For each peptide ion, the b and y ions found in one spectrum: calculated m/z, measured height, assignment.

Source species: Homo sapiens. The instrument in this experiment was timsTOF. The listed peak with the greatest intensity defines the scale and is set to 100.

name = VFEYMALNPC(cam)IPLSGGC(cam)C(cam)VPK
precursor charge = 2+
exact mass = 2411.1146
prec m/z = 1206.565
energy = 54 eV
m/e        abundance  Annotation
376.187    96         b3
663.295    100        y5
741.328    59         b6
777.338    9          y7
854.412    43         b7
968.455    87         b8
1074.507   23         y10

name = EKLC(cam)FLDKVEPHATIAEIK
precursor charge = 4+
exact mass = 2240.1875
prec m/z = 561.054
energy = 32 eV
m/e        abundance  Annotation
260.197    34         y2
287.184    52         y5^2
371.229    81         b3
389.239    16         y3
441.756    51         y8^2
460.277    33         y4
490.282    51         y9^2
531.260    28         b4
567.305    27         b9^2
573.361    35         y5
604.338    70         y11^2
631.826    33         b10^2
668.385    32         y12^2
674.408    61         y6
678.328    25         b5
680.352    42         b11^2
725.899    38         y13^2
745.445    100        y7
748.882    53         b12^2
782.441    41         y14^2
855.975    28         y15^2
882.504    44         y8
906.439    31         b7
979.557    58         y9
1108.600   23         y10
1133.602   12         b9

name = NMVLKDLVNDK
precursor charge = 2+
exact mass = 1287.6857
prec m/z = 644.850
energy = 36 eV
m/e        abundance  Annotation
376.183    66         y3
475.251    32         y4
586.338    49         b5
588.335    28         y5
701.365    31         b6
703.362    31         y6
913.518    100        b8

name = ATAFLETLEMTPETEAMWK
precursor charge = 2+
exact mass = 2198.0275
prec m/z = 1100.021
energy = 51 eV
m/e        abundance  Annotation
333.192    89         y2
391.198    100        b4
504.282    64         b5
664.312    87         y5
734.372    49         b7
894.403    60         y7
991.455    93         y8
1092.503   29         y9

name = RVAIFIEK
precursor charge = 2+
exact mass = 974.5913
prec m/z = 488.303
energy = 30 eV
m/e        abundance  Annotation
276.155    19         y2
327.214    14         b3
440.298    28         b4
536.308    20         y4
587.366    100        b5
700.450    23         b6
720.429    14         y6
829.493    26         b7

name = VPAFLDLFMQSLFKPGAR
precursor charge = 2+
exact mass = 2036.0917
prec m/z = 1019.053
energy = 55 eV
m/e        abundance  Annotation
400.230    74         y4
528.325    100        y5
643.345    35         b6
903.497    82         b8
1134.609   77         y10